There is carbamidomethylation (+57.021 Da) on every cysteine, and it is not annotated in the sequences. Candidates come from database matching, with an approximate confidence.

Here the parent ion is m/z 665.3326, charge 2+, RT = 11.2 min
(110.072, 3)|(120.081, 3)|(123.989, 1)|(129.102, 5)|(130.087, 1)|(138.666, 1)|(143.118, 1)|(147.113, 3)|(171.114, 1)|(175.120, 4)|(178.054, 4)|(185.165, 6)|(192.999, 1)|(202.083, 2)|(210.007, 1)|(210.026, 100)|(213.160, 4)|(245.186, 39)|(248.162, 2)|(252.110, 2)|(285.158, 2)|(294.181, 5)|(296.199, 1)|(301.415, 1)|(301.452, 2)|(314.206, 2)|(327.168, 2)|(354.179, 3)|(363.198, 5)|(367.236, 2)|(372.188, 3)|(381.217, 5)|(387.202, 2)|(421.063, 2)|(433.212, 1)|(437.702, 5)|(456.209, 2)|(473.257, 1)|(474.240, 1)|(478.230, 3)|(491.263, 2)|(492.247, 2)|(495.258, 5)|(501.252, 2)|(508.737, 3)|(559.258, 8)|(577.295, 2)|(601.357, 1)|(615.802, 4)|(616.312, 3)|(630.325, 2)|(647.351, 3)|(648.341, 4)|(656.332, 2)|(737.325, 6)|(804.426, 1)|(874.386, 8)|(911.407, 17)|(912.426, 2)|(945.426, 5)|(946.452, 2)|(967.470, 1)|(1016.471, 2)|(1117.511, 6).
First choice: VLTAAHCVDTSR
Estimated confidence: 99%
Modifications: only the fixed ones; Molecular formula: C54H92N18O19S; Calculated monoisotopic mass: 1328.6507 Da; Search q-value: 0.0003; Source protein: pancreatic elastase (cela1.6, Q6AZC0); Organism: Danio rerio
Matched peaks: Imm-H = 110.072 | y1 = 175.120 | a2 = 185.165 | b2 = 213.160 | b3-18 = 296.199 | b3 = 314.206 | y3 = 363.198 | b4-18 = 367.236 | y7^2+ = 437.702 | y4 = 478.230 | y9^2+ = 508.737 | y10^2+ = 559.258 | y5 = 577.295 | y11^2+ = 615.802 | parent-18^2+ = 656.332 | y6 = 737.325 | y7 = 874.386 | y8 = 945.426 | b9 = 967.470 | y9 = 1016.471 | y10 = 1117.511

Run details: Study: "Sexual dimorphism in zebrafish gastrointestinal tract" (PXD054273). The sample comes from Danio rerio. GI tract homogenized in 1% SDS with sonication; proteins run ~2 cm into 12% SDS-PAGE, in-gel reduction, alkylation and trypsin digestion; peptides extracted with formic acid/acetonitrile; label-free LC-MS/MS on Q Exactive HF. Digestion was done with trypsin. Fragmentation by HCD; spectra measured on Q Exactive HF.